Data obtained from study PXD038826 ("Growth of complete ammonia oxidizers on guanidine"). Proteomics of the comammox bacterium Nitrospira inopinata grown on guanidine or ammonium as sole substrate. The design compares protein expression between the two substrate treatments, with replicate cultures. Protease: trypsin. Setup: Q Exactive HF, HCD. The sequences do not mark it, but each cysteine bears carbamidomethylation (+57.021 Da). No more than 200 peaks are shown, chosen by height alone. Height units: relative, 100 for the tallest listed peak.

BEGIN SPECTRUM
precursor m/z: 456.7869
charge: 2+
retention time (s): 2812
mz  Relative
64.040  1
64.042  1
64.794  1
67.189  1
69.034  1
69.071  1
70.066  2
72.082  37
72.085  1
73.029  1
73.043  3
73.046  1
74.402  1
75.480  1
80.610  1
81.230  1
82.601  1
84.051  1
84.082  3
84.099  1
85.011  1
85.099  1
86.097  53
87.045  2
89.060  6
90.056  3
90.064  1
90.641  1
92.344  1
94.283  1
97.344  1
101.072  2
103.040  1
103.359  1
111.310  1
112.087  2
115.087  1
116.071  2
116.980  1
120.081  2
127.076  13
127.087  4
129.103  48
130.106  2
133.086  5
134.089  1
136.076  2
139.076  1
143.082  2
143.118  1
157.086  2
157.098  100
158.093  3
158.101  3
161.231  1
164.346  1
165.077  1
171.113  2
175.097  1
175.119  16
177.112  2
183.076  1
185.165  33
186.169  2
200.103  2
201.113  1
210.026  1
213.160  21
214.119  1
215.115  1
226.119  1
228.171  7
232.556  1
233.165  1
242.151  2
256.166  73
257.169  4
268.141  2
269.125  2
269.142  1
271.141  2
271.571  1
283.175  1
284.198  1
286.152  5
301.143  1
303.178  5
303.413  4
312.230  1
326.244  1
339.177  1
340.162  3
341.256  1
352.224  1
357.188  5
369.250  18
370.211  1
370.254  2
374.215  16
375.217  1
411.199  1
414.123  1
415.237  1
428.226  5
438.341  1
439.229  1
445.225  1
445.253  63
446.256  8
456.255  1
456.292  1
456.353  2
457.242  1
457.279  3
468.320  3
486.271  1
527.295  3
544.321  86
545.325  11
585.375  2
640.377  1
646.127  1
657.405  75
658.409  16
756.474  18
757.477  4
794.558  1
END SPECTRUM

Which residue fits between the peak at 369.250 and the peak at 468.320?
The interval measures 99.070 and matches valine (V), residue mass 99.068.

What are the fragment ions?
72.082 → V immonium
86.097 → L/I immonium
101.072 → Q immonium
112.087 → R-NH3 immonium
115.087 → AA-CO internal
129.103 → a1+
130.106 → a1+ M+1
143.082 → AA internal
143.118 → VA-CO internal
157.098 → b1+
158.093 → y1-NH3+
158.101 → b1+ M+1
171.113 → VA internal
175.119 → y1+
185.165 → VI-CO internal
186.169 → VI-CO internal M+1
200.103 → AQ internal
213.160 → VI internal
228.171 → a2+
242.151 → VAA internal
256.166 → b2+
257.169 → b2+ M+1
271.141 → AAQ internal
284.198 → IVA internal
286.152 → y2-NH3+
303.178 → y2+
312.230 → VIV internal
341.256 → a3+
357.188 → y3-NH3+
369.250 → b3+
370.211 → VAAQ internal
370.254 → b3+ M+1
374.215 → y3+
375.217 → y3+ M+1
428.226 → y4-NH3+
445.253 → y4+
446.256 → y4+ M+1
468.320 → b4+
527.295 → y5-NH3+
544.321 → y5+
545.325 → y5+ M+1
640.377 → y6-NH3+
657.405 → y6+
658.409 → y6+ M+1
756.474 → y7+
757.477 → y7+ M+1

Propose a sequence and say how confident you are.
{"[Carbamyl]-LVIVAAQR": "very likely, 90%"}

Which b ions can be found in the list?
b1, b2, b3 and b4.